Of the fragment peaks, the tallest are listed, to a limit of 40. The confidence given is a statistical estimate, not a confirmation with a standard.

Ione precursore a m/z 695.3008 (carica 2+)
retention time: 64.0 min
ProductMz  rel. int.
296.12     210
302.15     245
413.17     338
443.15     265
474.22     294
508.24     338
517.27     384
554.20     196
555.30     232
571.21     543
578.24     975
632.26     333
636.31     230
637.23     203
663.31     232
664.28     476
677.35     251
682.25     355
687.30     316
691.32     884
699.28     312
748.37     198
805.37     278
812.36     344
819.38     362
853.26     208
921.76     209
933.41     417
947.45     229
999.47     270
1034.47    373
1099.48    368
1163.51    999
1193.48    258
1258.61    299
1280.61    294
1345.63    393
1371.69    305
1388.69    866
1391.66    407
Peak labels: 296.12 = y2 | 443.15 = y3 | 517.27 = FLQQ internal | 571.21 = y4 | 578.24 = b5 | 682.25 = y5-17 | 691.32 = b6 | 699.28 = y5 | 812.36 = y6 | 819.38 = b7 | 947.45 = b8
Assignment: TAEEFLQQM[Oxidation]NY, very high, 99%
Elemental formula: C60H88N14O22S
Calculated mass: 1388.5918 Da
Share of listed intensity explained: 33%
Bond coverage: 5 of 10
Protein's organism: Homo sapiens
Residues the ladder does not order: T1-F5, N10-Y11

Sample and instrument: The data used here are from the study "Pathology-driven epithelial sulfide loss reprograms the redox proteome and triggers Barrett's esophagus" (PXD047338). Organism: Homo sapiens. Digestion: trypsin. The experiment used timsTOF Pro 2 as its mass spectrometer.